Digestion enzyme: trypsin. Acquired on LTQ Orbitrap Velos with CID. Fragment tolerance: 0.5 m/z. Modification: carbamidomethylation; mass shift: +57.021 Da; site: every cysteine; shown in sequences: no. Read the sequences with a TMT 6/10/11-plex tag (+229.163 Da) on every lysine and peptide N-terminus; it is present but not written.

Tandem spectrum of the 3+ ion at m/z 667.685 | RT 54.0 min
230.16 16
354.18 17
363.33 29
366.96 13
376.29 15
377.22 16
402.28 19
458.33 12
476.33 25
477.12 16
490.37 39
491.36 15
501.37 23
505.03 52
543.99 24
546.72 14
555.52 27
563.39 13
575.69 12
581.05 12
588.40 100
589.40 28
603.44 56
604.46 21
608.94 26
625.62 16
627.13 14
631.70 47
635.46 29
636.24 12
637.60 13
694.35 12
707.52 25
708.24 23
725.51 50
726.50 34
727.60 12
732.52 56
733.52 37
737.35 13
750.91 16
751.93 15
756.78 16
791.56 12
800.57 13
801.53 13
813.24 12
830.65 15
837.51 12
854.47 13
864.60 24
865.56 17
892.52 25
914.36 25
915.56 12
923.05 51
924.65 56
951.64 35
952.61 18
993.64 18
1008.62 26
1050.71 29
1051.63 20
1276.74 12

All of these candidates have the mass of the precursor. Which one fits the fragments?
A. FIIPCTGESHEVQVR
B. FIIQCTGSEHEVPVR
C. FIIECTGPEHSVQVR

C - FIIECTGPEHSVQVR. Totals of matched b and y ions: 12 for A, 13 for B and 27 for C.

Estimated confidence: 99%
Annotation: y6²⁺ = 363.33, b1 = 377.22, y3 = 402.28, y8²⁺ = 476.33, b2 = 490.37, b2+i = 491.36, y4 = 501.37, y9²⁺ = 505.03, y10²⁺ = 555.52, y5 = 588.40, y5+i = 589.40, b3 = 603.44, b3+i = 604.46, y11²⁺ = 635.46, b10²⁺ or y6-H2O = 707.52, y6 = 725.51, b4 = 732.52, b11²⁺ = 750.91, y13²⁺ = 756.78, b12-H2O²⁺ = 791.56, b12²⁺ = 800.57, y14²⁺ = 813.24, y7-NH3 = 837.51, y7 = 854.47, b13²⁺ or a5 = 864.60, b5 = 892.52, b14²⁺ = 914.36, y8 = 951.64, y8+i = 952.61, b6 = 993.64, y9 = 1008.62, b7 = 1050.71, b7+i = 1051.63, b9 = 1276.74